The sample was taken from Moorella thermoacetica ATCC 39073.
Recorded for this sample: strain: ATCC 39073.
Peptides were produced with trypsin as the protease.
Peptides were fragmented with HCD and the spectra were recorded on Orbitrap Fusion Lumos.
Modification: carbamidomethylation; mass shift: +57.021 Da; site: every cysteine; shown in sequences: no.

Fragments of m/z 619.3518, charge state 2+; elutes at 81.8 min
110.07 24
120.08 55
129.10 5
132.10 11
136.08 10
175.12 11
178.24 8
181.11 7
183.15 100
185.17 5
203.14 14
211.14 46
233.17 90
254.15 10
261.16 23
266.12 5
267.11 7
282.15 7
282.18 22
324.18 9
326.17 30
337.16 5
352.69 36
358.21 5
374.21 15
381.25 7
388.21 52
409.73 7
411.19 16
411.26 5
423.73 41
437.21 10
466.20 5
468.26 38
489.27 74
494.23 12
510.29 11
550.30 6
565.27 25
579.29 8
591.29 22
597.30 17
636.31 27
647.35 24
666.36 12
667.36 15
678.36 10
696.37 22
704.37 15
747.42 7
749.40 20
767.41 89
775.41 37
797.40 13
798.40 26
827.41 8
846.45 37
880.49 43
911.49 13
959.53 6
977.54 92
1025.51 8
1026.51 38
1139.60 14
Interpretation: LFPLAVEHGAAL
Est. probability: 0.99
Alternatives: none close
Chemical formula: C59H92N14O15 | Calculated monoisotopic mass: 1236.6867 Da | Mass error: +1.9 ppm | Intensity explained: 59% | Cleavages seen: 8 of 11
Fragment matches:
110.07 Imm-H
120.08 Imm-F
132.10 y1
183.15 PL-CO internal
203.14 y2
211.14 PL internal
233.17 a2
261.16 b2
266.12 HGA internal
267.11 EH internal
282.18 PLA internal
337.16 HGAA internal
358.21 b3
381.25 PLAV internal
437.21 AVEH internal
468.26 y5
489.27 y10++
510.29 PLAVE internal
579.29 y6-H2O
597.30 y6
647.35 PLAVEH internal
678.36 y7-H2O
696.37 y7
749.40 y8-H2O
767.41 y8
880.49 y9
959.53 y10-H2O
977.54 y10